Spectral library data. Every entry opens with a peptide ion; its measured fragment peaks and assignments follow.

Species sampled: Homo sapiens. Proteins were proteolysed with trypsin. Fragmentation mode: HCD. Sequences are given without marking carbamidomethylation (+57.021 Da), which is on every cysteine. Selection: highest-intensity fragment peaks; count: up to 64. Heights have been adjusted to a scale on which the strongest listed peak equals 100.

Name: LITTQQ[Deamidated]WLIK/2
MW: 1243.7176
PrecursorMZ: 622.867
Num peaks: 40
110.072 2
120.081 16
123.632 2
129.103 5 y1-H2O
130.067 2
130.087 8 y1-NH3
136.076 3
147.113 13 y1
157.134 12
175.120 3
185.091 2
185.129 4
185.165 4
197.130 3 int(IT-H2O)
199.181 100 a2
215.139 2 int(IT)
219.150 10
227.126 2
227.176 30 b2
235.203 2
243.134 3
247.143 2
255.020 3
258.110 2 int(QQ[Deamidated])
260.198 5 y2
284.010 3
328.223 3 b3
465.962 3
496.994 4
559.365 9 y4
662.660 2
672.199 3
688.406 4 y5
753.421 3
759.371 4
816.469 5 y6
917.509 14 y7
1018.560 50 y8
1056.359 10
1074.562 3
Est. probability: 95%

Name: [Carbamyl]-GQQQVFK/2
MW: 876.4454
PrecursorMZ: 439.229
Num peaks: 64
101.035 26 b1
101.071 35 Imm-Q
102.055 9
104.053 9
110.072 8
114.055 10
115.087 7
118.061 22
120.081 30 Imm-F
129.066 26
129.102 41 y1-H2O
130.086 42 y1-NH3
136.076 10
137.117 7
141.066 12
147.113 99 y1
155.081 7
155.127 9
158.093 9
169.061 34
171.113 9
175.119 22
185.127 32
186.087 74
201.098 9 a2
212.067 8 b2-NH3
212.103 7
213.160 6
228.134 6 int(QV)
229.093 24 b2
240.098 16
240.134 6
246.119 7
257.125 21 int(QQ)
269.112 6
276.171 7 y2-H2O
294.181 100 y2
297.119 10
314.146 9
325.187 6 y5^2
337.174 6
339.166 9
356.193 8 int(QQV)
357.152 13 b3
368.156 14
380.211 27
392.187 11
393.225 17
393.250 26 y3
394.228 27
395.260 14
400.208 9
400.700 16
409.214 23
421.244 8
485.210 12 b4
503.299 7 y4-H2O
504.282 14 y4-NH3
521.309 25 y4
578.304 13
631.359 11
632.340 29 y5-NH3
649.367 62 y5
760.399 13 y6-NH3
Est. probability: 99%

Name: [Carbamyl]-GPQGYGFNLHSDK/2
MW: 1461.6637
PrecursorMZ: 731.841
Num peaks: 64
110.072 8 Imm-H
115.087 22
120.082 6 Imm-F
127.087 33
129.103 26 y1-H2O
130.087 6 y1-NH3
136.076 9 Imm-Y
146.060 21
147.113 21 y1
155.082 29
169.097 6
172.073 9
172.108 23
175.119 6
181.063 5
181.182 5
186.088 5 int(QG)
198.088 28 b2
215.115 24
226.119 54 int(PQ)
262.140 10 y2
271.104 6
283.141 61 int(PQG)
287.134 5
309.119 8 b3-NH3
326.148 12 b3
340.163 23
342.141 6
349.172 49 y3
358.170 6
366.142 21 b4-NH3
383.170 37 b4
389.144 5
413.178 9
418.207 9
455.308 6
458.212 5
475.233 10
486.235 39 y4
599.318 7 y5
631.359 9
648.409 8
649.410 11
671.877 5
702.391 6
710.850 6
713.363 26 y6
789.427 67
790.414 6
860.429 10 y7
888.496 35
898.581 6
899.432 7 y8-H2O
900.422 11 y8-NH3
917.449 96 y8
959.526 39
1019.590 9
1020.605 11
1030.572 8
1080.510 38 y9
1120.502 9 y10-NH3
1137.534 100 y10
1248.583 23 y11-NH3
1265.611 12 y11
Est. probability: 99%

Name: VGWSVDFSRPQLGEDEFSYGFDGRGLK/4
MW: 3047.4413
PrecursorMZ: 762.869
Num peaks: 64
101.071 5 Imm-Q
102.055 9 Imm-E
110.071 5
120.081 45 Imm-F
129.102 9 a2
130.065 18
130.086 5 y1-NH3
132.081 14
136.076 30 Imm-Y
143.081 5
147.113 7 y1
157.097 11 b2
159.091 100 Imm-W
159.113 18 y3^2
170.060 5
173.128 7
187.086 11
187.107 6 int(SV)
197.128 5
201.123 7
216.113 10 int(GW-CO)
223.107 5
226.118 6 int(PQ)
228.134 5
235.107 8 int(FS)
242.149 6 int(QL)
244.108 14 int(GW)
245.076 7 int(ED)
302.134 5 int(SVD)
313.128 6
328.207 11
343.176 5 b3
402.245 5
412.197 5 b4-H2O
425.232 6 y8^2
430.208 5 b4
506.764 5 y9^2
530.340 21 y5
550.279 6 y10^2
627.849 14
645.367 9 y6
682.683 5
692.336 4
792.435 8 y7
802.721 5
840.730 7 y22^3
849.457 29 y8
863.456 6
873.753 4 y23^3
902.764 5 y24^3
903.097 11 y24^3 iso1
926.987 4
931.480 5
974.995 7
1012.519 17 y9
1023.520 6
1030.487 5
1099.551 17 y10
1145.522 5
1246.629 5 y11
1254.694 6
1260.589 6 y22^2
1261.093 10 y22^2 iso1
1274.560 7
Est. probability: 99%

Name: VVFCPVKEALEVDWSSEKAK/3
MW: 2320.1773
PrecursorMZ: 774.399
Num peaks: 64
120.081 38 Imm-F
129.102 93 y1-H2O
130.086 18 y1-NH3
133.043 23 Imm-C(cam)
136.076 18
147.113 17 y1
159.092 31 Imm-W
165.102 37
169.133 24 int(PV-CO)
171.149 100 a2
173.129 16
175.119 16
197.129 23 int(PV)
199.144 79 b2
218.150 19 y2
228.134 15
279.697 11
308.106 44 int(FC)
315.166 15
325.224 34 int(PVK)
346.177 19
346.214 18 b3
346.245 26 y3
354.801 11
357.160 23 int(CPV)
415.559 17
459.950 14
475.732 14 y8^2
506.243 14 b4
515.774 14 b9^2
525.768 11
548.314 16
562.320 25 y5
578.001 11
610.392 17
638.387 18 int(PVKEAL)
649.353 41 y6
672.324 11
710.306 11
738.394 18
746.325 11
767.429 29
810.413 35 y14^2
832.406 15
835.431 79 y7
908.479 59 y16^2
950.456 77 y8
959.501 21 b8
981.522 20
988.497 23
1030.537 25 b9
1049.522 37 y9
1074.521 23
1134.230 11
1178.568 36 y10
1272.662 16 b11
1291.637 26
1319.581 13
1407.649 11
1425.897 15
1491.727 29 y13
1619.809 31
1655.706 11
1971.826 11
Est. probability: 99%